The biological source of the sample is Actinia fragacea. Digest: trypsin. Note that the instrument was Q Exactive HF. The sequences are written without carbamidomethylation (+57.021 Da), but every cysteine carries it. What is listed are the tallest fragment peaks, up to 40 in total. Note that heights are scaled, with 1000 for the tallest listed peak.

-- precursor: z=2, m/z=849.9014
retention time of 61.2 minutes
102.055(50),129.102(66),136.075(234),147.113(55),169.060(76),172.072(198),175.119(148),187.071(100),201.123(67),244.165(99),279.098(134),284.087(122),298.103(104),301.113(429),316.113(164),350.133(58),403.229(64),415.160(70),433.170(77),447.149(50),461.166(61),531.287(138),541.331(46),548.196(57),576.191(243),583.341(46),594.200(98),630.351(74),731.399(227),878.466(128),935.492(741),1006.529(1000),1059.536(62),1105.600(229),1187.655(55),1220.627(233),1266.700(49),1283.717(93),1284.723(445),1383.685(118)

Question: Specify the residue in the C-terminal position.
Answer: It is arginine (R).

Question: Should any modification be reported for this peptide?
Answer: No reportable modification.

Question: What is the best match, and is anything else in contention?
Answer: EGEYDVAGFTVGAVER
P(correct): 0.99
Other candidates: none

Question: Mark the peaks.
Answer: 1006.53 = y10, 935.49 = y9, 576.19 = b5-18, 136.08 = imm Y, 1220.63 = y12, 1105.60 = y11, 731.40 = y7, 316.11 = b3, 175.12 = y1, 531.29 = y5, 279.10 = internal-YD, 878.47 = y8, 1383.69 = y13, 298.10 = b3-18, 187.07 = b2, 594.20 = b5, 169.06 = b2-18, 630.35 = y6, 201.12 = internal-TV, 403.23 = y3, 461.17 = b4-18, 350.13 = internal-GEY, 102.06 = a1